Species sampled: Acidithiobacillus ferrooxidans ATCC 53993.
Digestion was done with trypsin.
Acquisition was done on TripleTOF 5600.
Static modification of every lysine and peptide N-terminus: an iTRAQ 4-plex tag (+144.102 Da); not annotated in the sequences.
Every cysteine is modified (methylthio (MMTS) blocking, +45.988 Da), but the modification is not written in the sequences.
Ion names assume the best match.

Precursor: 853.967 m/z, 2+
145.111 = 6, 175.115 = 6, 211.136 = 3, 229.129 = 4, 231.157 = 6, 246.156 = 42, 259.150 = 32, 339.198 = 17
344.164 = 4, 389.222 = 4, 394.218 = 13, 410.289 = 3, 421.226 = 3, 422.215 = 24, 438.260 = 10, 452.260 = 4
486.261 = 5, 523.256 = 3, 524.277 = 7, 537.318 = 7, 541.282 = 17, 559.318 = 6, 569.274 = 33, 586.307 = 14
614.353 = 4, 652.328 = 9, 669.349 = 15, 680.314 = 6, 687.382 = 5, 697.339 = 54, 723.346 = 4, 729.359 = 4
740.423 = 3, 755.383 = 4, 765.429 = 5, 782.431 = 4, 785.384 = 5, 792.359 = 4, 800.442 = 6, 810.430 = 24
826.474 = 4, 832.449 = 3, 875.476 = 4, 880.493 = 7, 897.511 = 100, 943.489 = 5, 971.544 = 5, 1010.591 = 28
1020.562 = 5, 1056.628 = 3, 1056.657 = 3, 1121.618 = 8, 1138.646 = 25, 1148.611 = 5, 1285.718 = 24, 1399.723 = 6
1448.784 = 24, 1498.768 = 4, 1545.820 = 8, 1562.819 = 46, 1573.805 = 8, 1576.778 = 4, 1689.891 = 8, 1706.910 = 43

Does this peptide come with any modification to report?
No, none to report.

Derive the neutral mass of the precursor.
The m/z less the proton mass (1.00728), all multiplied by 2, is 1705.919 Da.

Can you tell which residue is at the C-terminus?
Arginine, i.e. R.

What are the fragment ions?
246.156 y2, 559.318 y5, 687.382 y6, 897.511 y8, 1010.591 y9, 1138.646 y10, 1285.718 y11, 1448.784 y12, 259.150 b1, 422.215 b2, 569.274 b3, 697.339 b4, 810.430 b5, 1020.562 b7, 1148.611 b8, 229.129 y2-NH3, 880.493 y8-NH3, 1121.618 y10-NH3, 680.314 b4-NH3, 231.157 a1, 394.218 a2, 541.282 a3, 669.349 a4, 782.431 a5, 339.198 int(QIP)

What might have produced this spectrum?
NYFQIPLQVVDAR (prob. 0.99)